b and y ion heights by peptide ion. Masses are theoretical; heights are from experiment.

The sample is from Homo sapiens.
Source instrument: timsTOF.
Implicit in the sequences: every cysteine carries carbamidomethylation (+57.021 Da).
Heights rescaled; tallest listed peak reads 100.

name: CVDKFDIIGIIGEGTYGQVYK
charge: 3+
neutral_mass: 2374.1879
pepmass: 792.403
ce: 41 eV
Mz: [409.2445, 581.3022, 878.4077, 915.4570, 1044.4996, 1048.5132, 1101.5211, 1161.5973, 1214.6052]
i: [100, 89, 21, 72, 37, 28, 13, 62, 29]
ion: ["y3", "b10++", "b7", "y8", "y9", "b9", "y10", "b10", "y11"]

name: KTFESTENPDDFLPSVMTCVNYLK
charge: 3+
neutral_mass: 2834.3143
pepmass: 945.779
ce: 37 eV
Mz: [449.2286, 506.2609, 632.7700, 636.3715, 656.3254, 706.3043, 762.8463, 823.3832, 897.4499, 904.4229, 937.4261, 969.9431, 1006.9764, 1122.0216, 1165.5376, 1214.5908, 1264.5328, 1311.6436]
i: [63, 30, 50, 8, 100, 50, 51, 42, 60, 16, 42, 34, 40, 50, 38, 27, 22, 24]
ion: ["y7++", "b4", "b11++", "y5", "y11++", "b12++", "b13++", "b7", "y7", "b16++", "b8", "b17++", "y17++", "y19++", "y20++", "y10", "b11", "y11"]

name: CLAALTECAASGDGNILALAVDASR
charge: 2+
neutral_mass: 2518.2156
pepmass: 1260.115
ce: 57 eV
Mz: [416.1962, 448.2150, 529.2803, 547.2834, 618.3206, 731.4046, 802.4418, 1142.6528]
i: [100, 74, 53, 46, 64, 62, 81, 46]
ion: ["b4", "y4", "b5", "y5", "y6", "y7", "y8", "y11"]

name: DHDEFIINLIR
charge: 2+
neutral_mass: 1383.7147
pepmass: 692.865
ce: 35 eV
Mz: [253.0931, 368.1201, 497.1627, 628.4141, 644.2311, 741.4981, 888.5665, 1017.6091, 1132.6361]
i: [47, 74, 100, 58, 85, 73, 82, 24, 47]
ion: ["b2", "b3", "b4", "y5", "b5", "y6", "y7", "y8", "y9"]

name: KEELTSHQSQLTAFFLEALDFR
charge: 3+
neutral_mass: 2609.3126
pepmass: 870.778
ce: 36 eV
Mz: [322.1874, 437.2143, 579.3031, 584.7833, 621.3355, 641.3253, 691.8492, 727.3677, 750.3781, 800.9019, 863.4622, 874.4362, 930.9781, 995.4995, 1010.5306, 1157.5990, 1218.6077, 1228.6361, 1329.6837]
i: [30, 37, 73, 40, 31, 56, 25, 99, 58, 71, 100, 40, 49, 28, 19, 34, 55, 31, 8]
ion: ["y2", "y3", "y9++", "b10++", "y5", "b11++", "b12++", "b13++", "y6", "b14++", "y7", "b15++", "b16++", "b17++", "y8", "y9", "b21++", "y10", "y11"]

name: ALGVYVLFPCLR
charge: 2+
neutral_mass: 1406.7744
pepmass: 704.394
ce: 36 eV
Mz: [242.1499, 504.2816, 545.2864, 603.3501, 692.3549, 716.4341, 805.4389, 904.5073, 1067.5707, 1223.6605]
i: [79, 70, 100, 42, 76, 63, 66, 65, 86, 34]
ion: ["b3", "b5", "y4", "b6", "y5", "b7", "y6", "y7", "y8", "y10"]

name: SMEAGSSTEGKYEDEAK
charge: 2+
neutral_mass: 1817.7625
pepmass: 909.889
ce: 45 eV
Mz: [347.1925, 348.1224, 462.2195, 563.2130, 591.2620, 754.3254, 882.4203, 937.3568, 939.4418, 1400.6176, 1471.6547, 1601.6272]
i: [100, 50, 63, 44, 53, 53, 51, 30, 41, 48, 39, 16]
ion: ["y3", "b3", "y4", "b6", "y5", "y6", "y7", "b10", "y8", "y13", "y14", "b15"]

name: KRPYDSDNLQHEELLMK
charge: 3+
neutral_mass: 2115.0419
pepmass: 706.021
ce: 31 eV
Mz: [285.2033, 450.2364, 488.7278, 504.3214, 545.2698, 609.2991, 660.3464, 728.8586, 762.4066, 806.8712, 862.4053, 863.4132, 899.4655, 919.9552, 976.4483, 985.4755, 994.4807, 1027.5240, 1089.5323, 1217.5909]
i: [73, 88, 65, 12, 89, 78, 16, 75, 12, 100, 54, 67, 19, 64, 43, 52, 53, 32, 76, 16]
ion: ["b2", "y7++", "b8++", "y4", "b9++", "b10++", "b5", "y12++", "y6", "b13++", "b7", "b14++", "y7", "b15++", "b8", "b16++", "y16++", "y8", "b9", "b10"]

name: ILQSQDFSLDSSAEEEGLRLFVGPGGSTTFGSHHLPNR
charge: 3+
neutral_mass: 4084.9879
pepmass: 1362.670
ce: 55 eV
Mz: [1233.1134, 1283.1515, 1347.6727, 1621.7830]
i: [100, 19, 63, 10]
ion: ["b22++", "y24++", "y25++", "y16"]

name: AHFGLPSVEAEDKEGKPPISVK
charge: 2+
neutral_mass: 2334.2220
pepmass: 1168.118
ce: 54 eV
Mz: [526.2772, 640.4028, 809.4305, 938.4730, 1082.6569]
i: [92, 100, 85, 67, 61]
ion: ["b5", "y6", "b8", "b9", "y10"]